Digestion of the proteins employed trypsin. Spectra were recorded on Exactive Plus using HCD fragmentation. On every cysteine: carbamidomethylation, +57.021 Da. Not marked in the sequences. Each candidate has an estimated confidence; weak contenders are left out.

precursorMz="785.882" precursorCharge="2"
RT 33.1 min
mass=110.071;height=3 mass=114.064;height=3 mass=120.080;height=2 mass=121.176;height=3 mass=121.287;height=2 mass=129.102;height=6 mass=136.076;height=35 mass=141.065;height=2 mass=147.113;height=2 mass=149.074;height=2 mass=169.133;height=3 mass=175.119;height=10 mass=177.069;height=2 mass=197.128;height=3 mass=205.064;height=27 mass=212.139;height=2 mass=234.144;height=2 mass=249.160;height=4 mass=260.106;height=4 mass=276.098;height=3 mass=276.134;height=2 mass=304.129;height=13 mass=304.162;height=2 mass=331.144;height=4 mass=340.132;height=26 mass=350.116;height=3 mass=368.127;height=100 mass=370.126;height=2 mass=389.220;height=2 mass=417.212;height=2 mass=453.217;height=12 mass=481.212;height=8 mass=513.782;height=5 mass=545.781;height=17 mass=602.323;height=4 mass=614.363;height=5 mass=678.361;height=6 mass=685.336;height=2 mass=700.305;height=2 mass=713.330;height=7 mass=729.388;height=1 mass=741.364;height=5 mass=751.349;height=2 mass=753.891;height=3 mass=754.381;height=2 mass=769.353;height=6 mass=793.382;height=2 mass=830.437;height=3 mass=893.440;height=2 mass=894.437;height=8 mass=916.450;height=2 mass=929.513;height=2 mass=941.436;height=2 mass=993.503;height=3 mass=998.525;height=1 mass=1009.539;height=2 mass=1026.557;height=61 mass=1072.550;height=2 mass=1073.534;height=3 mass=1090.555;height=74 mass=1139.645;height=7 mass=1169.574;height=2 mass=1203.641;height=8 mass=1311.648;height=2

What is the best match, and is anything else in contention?
M[+15.9949]GYIPVTDM[+15.9949]KVER 0.99

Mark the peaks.
136.076 imm. Y
141.065 b2-CH4SO
169.133 int PV-CO
175.119 y1
177.069 a2
197.128 int PV
205.064 b2
304.129 b3-CH4SO
304.162 y2
340.132 a3
350.116 b3-H2O
368.127 b3
417.212 b4-CH4SO
453.217 a4
481.212 b4
513.782 y9-CH4SO++
545.781 y9++
602.323 y10++
614.363 y5-CH4SO
678.361 y5
729.388 y6-CH4SO
793.382 y6
830.437 y7-CH4SO
894.437 y7
993.503 y8
1026.557 y9-CH4SO
1072.550 y9-H2O
1073.534 y9-NH3
1090.555 y9
1139.645 y10-CH4SO
1203.641 y10